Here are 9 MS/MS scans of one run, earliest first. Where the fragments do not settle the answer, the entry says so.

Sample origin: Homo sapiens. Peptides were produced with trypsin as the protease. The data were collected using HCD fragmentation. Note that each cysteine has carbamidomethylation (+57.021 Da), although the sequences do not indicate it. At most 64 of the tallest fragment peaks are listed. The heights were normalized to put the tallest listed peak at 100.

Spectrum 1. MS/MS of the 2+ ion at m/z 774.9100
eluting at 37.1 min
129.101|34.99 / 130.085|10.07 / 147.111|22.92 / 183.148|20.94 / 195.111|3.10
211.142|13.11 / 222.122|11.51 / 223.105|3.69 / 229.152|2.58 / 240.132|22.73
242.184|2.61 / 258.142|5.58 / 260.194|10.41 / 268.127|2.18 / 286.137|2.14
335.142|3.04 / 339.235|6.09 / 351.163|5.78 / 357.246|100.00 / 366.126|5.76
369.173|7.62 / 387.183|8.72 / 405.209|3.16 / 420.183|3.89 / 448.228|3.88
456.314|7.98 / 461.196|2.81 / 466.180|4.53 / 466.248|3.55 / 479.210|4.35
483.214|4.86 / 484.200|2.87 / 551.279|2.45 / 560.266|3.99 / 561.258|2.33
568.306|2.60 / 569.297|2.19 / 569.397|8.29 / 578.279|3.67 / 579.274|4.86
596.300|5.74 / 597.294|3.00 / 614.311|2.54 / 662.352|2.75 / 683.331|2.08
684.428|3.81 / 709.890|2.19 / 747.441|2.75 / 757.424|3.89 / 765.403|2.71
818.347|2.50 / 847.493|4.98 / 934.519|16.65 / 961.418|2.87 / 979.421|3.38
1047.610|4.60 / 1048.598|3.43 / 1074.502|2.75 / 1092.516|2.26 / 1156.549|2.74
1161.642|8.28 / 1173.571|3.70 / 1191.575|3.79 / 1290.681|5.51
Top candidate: EKENLSYDLVPLK picked at isotope +1 - 0.90
Explained intensity: 79%; Bond coverage: 12 of 12
Peak assignments: y1 (147.11), y2 (260.19), y3 (357.25), y4 (456.31), y5 (569.40), y6 (684.43), y7 (847.49), y8 (934.52), y9 (1047.61), y10 (1161.64), y11 (1290.68), y12^2 (709.89), b2 (258.14), b3 (387.18), b5 (614.31), b8 (979.42), b9 (1092.52), b10 (1191.58), b10^2 (596.30), y1-H2O (129.10), y1-NH3 (130.09), y2-H2O (242.18), y3-H2O (339.24), b2-H2O (240.13), b3-H2O (369.17), b4-H2O (483.21), b4-NH3 (484.20), b6-H2O (683.33), b8-H2O (961.42), b9-H2O (1074.50), b10-H2O (1173.57), precursor-H2O^2 (765.40), int PL-CO (183.15), int PL (211.14), int SYD (366.13), int LSYD (479.21)

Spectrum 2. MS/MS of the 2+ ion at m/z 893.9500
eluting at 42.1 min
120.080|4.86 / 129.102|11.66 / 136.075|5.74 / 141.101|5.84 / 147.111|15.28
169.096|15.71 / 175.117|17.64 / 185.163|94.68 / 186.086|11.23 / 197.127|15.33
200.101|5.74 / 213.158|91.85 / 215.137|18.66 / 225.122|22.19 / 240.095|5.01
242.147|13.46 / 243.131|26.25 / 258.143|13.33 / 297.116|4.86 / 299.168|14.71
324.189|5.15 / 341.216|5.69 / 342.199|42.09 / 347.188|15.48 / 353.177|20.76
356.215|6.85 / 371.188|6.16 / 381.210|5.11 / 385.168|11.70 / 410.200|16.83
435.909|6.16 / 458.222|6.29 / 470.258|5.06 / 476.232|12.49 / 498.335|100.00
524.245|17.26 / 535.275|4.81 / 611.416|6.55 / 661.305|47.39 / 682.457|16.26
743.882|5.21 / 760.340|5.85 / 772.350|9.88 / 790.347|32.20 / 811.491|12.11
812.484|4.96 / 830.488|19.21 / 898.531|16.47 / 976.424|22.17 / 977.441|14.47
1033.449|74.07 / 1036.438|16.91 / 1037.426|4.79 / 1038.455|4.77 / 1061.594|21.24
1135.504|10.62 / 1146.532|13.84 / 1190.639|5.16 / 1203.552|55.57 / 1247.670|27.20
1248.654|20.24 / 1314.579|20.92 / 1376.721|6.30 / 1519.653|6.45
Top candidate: VLELQGLGWEGQEAEK picked at isotope +1 - 0.90
Explained intensity: 59%; Bond coverage: 11 of 15
Peak assignments: y1 (147.11), y3 (347.19), y4 (476.23), y6 (661.31), y7 (790.35), y8 (976.42), y9 (1033.45), y10 (1146.53), y11 (1203.55), b2 (213.16), b3 (342.20), y1-H2O (129.10), y2-H2O (258.14), y4-H2O (458.22), y12-NH3 (1314.58), b3-H2O (324.19), a2 (185.16), int QG (186.09), int LE-CO (215.14), int LE-H2O (225.12), int LQ (242.15), int LE (243.13), int LQG (299.17), int ELQ-H2O (353.18), int LEL (356.22), int ELQ (371.19)

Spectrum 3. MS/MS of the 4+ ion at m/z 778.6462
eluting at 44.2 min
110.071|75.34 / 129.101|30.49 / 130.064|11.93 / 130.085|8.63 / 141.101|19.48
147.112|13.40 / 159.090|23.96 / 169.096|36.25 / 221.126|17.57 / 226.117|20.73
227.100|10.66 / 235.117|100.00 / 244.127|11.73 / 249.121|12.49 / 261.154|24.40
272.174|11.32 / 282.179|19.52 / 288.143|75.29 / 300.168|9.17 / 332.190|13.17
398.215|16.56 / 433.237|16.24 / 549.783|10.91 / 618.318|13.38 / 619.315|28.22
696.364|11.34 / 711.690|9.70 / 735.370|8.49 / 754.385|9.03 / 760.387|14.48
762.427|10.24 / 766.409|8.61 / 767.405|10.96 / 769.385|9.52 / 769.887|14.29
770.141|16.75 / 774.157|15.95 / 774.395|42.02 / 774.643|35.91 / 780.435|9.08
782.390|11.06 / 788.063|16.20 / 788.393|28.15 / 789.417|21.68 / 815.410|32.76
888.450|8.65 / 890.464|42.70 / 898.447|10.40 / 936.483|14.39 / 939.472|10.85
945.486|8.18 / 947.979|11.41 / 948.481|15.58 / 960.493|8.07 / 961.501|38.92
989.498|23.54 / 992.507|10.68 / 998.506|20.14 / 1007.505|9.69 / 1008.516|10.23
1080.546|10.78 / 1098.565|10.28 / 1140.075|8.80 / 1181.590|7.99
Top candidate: HPAIWIDTGIHSREWITHATGIWTANK - 0.90
Explained intensity: 70%; Bond coverage: 12 of 26
Peak assignments: y1 (147.11), y2 (261.15), y3 (332.19), y4 (433.24), y5 (619.32), y7 (789.42), y8 (890.46), y9 (961.50), y10 (1098.57), y10^2 (549.78), y20^2 (1140.08), y20^3 (760.39), y23^3 (898.45), b2 (235.12), b17^2 (1007.51), y1-H2O (129.10), y1-NH3 (130.09), y2-NH3 (244.13), y10-H2O (1080.55), y11-H2O (1181.59), b3-H2O (288.14), b7-H2O (815.41), b16-H2O^2 (947.98), b16-NH3^2 (948.48), b17-H2O^2 (998.51), precursor-NH3^4 (774.40), int PA-CO (141.10), int PA (169.10), int IW-CO (272.17), int PAI (282.18), int IW (300.17), int PAIWID (696.36), immonium H (110.07), immonium W (159.09), precursor-NH3^4 iso1 (774.64)

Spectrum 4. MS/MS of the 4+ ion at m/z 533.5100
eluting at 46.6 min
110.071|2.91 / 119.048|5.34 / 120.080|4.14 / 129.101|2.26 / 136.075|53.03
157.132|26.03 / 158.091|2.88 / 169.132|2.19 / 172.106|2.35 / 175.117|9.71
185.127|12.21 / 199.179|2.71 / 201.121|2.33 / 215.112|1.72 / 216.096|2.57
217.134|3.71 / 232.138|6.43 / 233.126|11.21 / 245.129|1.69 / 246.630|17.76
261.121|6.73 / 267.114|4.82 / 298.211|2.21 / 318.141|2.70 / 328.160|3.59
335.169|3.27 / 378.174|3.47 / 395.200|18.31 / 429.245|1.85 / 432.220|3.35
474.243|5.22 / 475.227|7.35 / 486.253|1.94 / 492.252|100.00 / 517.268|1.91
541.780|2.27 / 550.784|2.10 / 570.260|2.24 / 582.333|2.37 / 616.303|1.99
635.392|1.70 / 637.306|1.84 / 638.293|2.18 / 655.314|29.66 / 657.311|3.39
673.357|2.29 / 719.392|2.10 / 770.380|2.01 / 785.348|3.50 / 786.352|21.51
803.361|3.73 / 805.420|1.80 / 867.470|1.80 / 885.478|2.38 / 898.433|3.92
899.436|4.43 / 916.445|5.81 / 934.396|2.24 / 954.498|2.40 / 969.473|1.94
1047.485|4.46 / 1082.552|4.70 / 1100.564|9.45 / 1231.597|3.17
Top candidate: ALISIHSYSQMLMYPYGR picked at isotope +1 - 0.90
Explained intensity: 83%; Bond coverage: 11 of 17
Peak assignments: y1 (175.12), y2 (232.14), y3 (395.20), y4 (492.25), y4^2 (246.63), y5 (655.31), y5^2 (328.16), y6 (786.35), y7 (899.44), b2 (185.13), b3 (298.21), b8 (885.48), b10 (1100.56), b10^2 (550.78), b11 (1231.60), b11^2 (616.30), y1-NH3 (158.09), y2-NH3 (215.11), y3-NH3 (378.17), y4-H2O (474.24), y4-NH3 (475.23), y5-NH3 (638.29), b8-H2O (867.47), b9-H2O (954.50), b10-H2O (1082.55), b10-H2O^2 (541.78), a2 (157.13), int IS (201.12), int SQ (216.10), int ML-CO (217.13), int YP-CO (233.13), int ML (245.13), int YP (261.12), int PYG (318.14), immonium H (110.07), immonium Y (136.08)

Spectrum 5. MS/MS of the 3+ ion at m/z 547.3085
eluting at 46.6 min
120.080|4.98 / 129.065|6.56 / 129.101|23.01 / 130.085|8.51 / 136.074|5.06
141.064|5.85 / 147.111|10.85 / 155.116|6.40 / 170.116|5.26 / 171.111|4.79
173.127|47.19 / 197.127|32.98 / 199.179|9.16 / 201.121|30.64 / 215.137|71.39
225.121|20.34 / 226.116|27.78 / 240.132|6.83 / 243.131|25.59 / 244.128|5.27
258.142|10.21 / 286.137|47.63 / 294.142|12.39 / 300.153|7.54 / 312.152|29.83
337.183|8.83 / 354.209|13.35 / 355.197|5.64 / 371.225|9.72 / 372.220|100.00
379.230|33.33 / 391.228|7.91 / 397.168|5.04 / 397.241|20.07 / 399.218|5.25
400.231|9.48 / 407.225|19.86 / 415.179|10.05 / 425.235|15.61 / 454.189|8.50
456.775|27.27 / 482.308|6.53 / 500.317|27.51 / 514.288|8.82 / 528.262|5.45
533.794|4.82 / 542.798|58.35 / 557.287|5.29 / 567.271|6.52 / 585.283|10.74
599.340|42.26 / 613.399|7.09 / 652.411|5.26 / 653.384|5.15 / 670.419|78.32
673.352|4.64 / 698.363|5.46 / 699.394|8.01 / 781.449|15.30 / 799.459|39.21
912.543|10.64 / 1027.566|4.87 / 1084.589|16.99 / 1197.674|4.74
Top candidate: Q[Deamidated]LSLLGDLEGLKPQK - 0.99
Explained intensity: 78%; Bond coverage: 11 of 14
Peak assignments: y1 (147.11), y3 (372.22), y4 (500.32), y5 (613.40), y6 (670.42), y7 (799.46), y7^2 (400.23), y8 (912.54), y8^2 (456.78), y9 (1027.57), y9^2 (514.29), y10 (1084.59), y10^2 (542.80), y11 (1197.67), y11^2 (599.34), y13^2 (699.39), b2 (243.13), y1-H2O (129.10), y1-NH3 (130.09), y2-NH3 (258.14), y3-H2O (354.21), y3-NH3 (355.20), y7-H2O (781.45), y7-H2O^2 (391.23), y10-H2O^2 (533.79), b2-H2O (225.12), b3-H2O (312.15), b4-H2O (425.24), a2 (215.14), int LG (171.11), int LS-CO (173.13), int LS (201.12), int PQ (226.12), int LGD (286.14), int LEG (300.15), int SLLG (371.23), int LLGD (399.22), int GDLE (415.18)

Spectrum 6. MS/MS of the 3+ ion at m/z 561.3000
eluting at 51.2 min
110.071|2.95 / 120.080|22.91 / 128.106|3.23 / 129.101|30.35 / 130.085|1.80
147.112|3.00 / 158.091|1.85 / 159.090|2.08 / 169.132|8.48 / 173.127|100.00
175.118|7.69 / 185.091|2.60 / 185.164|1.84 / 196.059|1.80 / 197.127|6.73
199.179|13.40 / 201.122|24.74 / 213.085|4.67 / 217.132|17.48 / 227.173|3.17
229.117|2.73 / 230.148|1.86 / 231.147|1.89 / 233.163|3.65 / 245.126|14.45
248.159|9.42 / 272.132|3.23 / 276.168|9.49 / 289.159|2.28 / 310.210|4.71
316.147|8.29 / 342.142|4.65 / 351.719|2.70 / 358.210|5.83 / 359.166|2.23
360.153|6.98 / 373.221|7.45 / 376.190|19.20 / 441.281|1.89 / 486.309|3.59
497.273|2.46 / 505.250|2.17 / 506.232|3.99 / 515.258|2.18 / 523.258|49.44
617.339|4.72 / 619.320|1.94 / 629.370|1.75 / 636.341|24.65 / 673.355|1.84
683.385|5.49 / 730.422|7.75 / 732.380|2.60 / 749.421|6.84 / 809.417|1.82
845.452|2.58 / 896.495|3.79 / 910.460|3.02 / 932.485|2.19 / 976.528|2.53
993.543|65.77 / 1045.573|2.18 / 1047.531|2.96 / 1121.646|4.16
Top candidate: SLDPFKPFIIFSNR picked at isotope +1 - 0.90
Explained intensity: 81%; Bond coverage: 11 of 13
Peak assignments: y1 (175.12), y2 (289.16), y3 (376.19), y4 (523.26), y5 (636.34), y6 (749.42), y7 (896.50), y8 (993.54), y8^2 (497.27), y9 (1121.65), y11^2 (683.39), b2 (201.12), b3 (316.15), b8 (932.49), b9 (1045.57), y1-NH3 (158.09), y2-NH3 (272.13), y3-NH3 (359.17), y4-H2O (505.25), y4-NH3 (506.23), y5-NH3 (619.32), y8-NH3 (976.53), y12-NH3^2 (732.38), a2 (173.13), int DP-CO (185.09), int II-CO (199.18), int DP (213.09), int PF-CO (217.13), int II (227.17), int LD (229.12), int PF (245.13), int FK (276.17), int PFI (358.21), int DPF (360.15), int PFK (373.22), int PFKPF (617.34), int PFKPFI (730.42), immonium F (120.08)

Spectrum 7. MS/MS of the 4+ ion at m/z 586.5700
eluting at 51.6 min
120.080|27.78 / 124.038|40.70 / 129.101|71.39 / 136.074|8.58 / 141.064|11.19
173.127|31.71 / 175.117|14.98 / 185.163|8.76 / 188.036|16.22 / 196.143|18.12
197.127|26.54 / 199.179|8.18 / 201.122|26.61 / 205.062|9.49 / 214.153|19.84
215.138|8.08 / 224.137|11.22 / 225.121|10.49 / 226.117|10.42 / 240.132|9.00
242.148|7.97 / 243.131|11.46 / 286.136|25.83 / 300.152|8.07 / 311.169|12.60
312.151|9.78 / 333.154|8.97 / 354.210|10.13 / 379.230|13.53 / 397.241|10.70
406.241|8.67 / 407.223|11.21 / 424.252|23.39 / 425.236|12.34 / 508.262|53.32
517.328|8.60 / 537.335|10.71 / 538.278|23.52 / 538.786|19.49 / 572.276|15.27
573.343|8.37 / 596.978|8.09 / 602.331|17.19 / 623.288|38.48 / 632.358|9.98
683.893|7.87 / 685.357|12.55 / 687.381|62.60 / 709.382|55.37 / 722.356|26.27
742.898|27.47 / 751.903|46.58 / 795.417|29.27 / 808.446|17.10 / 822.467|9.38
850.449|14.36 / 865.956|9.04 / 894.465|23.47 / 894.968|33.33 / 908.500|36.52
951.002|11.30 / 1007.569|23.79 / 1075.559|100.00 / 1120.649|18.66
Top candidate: QLSLLGDLEGLKPQKVDFWR picked at isotope +1 - 0.90
Explained intensity: 64%; Bond coverage: 14 of 19
Peak assignments: y1 (175.12), y3 (508.26), y4 (623.29), y4^2 (312.15), y5 (722.36), y6 (850.45), y8 (1075.56), y8^2 (538.28), y9^2 (602.33), y11^2 (687.38), y12^2 (751.90), y13^2 (808.45), y14^2 (865.96), y15^2 (894.47), y16^2 (951.00), b2 (242.15), y12-H2O^2 (742.90), b2-H2O (224.14), b2-NH3 (225.12), b3-H2O (311.17), b4-H2O (424.25), b4-NH3 (425.24), b5-H2O (537.34), b7-H2O (709.38), b8-H2O (822.47), a2 (214.15), int LS-CO (173.13), int LS (201.12), int LE-CO (215.14), int PQ (226.12), int LE (243.13), int LGD (286.14), int LEG (300.15), int KPQ (354.21), immonium F (120.08), y15^2 iso1 (894.97)

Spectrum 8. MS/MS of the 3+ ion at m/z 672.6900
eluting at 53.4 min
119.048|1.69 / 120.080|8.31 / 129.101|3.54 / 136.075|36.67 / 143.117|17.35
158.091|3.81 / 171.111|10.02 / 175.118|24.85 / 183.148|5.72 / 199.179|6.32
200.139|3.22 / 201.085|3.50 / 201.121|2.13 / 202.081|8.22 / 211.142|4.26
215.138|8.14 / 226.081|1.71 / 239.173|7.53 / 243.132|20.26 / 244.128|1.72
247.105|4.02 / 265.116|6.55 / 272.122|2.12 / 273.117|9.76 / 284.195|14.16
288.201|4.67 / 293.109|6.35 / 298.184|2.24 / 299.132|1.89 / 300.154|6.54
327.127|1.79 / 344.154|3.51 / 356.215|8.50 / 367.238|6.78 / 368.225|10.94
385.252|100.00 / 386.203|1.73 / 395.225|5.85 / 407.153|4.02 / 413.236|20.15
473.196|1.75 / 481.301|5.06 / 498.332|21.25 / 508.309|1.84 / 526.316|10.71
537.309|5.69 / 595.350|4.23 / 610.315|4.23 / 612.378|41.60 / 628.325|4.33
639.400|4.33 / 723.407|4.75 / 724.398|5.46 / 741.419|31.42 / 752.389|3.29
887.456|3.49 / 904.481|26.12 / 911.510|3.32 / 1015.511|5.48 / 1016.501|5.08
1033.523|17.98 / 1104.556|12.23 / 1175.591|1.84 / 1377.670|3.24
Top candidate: GLIEIISNAAEYENIPIR picked at isotope +1 - 0.65; else GLIEIISN[Deamidated]AAEYENIPIR - 0.20
Either deamidation, or the instrument picked a heavier isotope.
Peak assignments (top candidate): y1 (175.12), y2 (288.20), y3 (385.25), y4 (498.33), y5 (612.38), y6 (741.42), y7 (904.48), y8 (1033.52), y9 (1104.56), y10 (1175.59), b2 (171.11), b3 (284.20), b4 (413.24), b5 (526.32), b6 (639.40), b9 (911.51), y1-NH3 (158.09), y3-NH3 (368.23), y5-NH3 (595.35), y6-H2O (723.41), y6-NH3 (724.40), y7-NH3 (887.46), y8-H2O (1015.51), y8-NH3 (1016.50), b4-H2O (395.23), b5-H2O (508.31), a2 (143.12), int IP-CO (183.15), int AE (201.09), int IS (201.12), int SN (202.08), int IP (211.14), int IE-CO (215.14), int IE (243.13), int EY-CO (265.12), int AAE (272.12), int SNA (273.12), int EY (293.11), int SNAA (344.15), int LIE (356.22), int YEN (407.15), immonium Y (136.08)

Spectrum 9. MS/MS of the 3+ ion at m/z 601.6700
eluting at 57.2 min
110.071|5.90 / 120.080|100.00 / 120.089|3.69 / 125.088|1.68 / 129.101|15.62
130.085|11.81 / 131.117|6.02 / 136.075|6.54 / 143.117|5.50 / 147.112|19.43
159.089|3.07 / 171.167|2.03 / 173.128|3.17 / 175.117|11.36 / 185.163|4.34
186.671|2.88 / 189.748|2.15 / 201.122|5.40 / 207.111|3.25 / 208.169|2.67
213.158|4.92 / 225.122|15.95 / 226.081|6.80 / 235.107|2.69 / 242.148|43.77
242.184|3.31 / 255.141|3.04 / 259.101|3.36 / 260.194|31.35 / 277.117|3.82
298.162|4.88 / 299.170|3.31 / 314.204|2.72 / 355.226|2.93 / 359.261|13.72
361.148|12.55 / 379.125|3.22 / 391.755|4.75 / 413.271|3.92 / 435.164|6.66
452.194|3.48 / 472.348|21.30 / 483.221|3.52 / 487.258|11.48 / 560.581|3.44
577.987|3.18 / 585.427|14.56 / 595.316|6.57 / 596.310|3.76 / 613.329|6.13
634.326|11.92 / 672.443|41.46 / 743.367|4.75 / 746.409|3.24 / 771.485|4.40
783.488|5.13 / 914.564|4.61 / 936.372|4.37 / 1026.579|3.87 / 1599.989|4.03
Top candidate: IQIGNSFENQSILVLK - 0.99
Explained intensity: 67%; Bond coverage: 9 of 15
Peak assignments: y1 (147.11), y2 (260.19), y3 (359.26), y4 (472.35), y5 (585.43), y8 (914.56), b2 (242.15), b3 (355.23), b6 (613.33), y1-H2O (129.10), y1-NH3 (130.09), y2-H2O (242.18), y7-NH3 (783.49), y7-H2O^2 (391.76), y9-NH3 (1026.58), b2-NH3 (225.12), b6-H2O (595.32), b6-NH3 (596.31), b7-NH3 (743.37), int SI-CO (173.13), int LV-CO (185.16), int SI (201.12), int SF-CO (207.11), int LV (213.16), int SF (235.11), int GNS (259.10), int FE (277.12), int QIG (299.17), int SIL (314.20), int SILV (413.27), immonium F (120.08)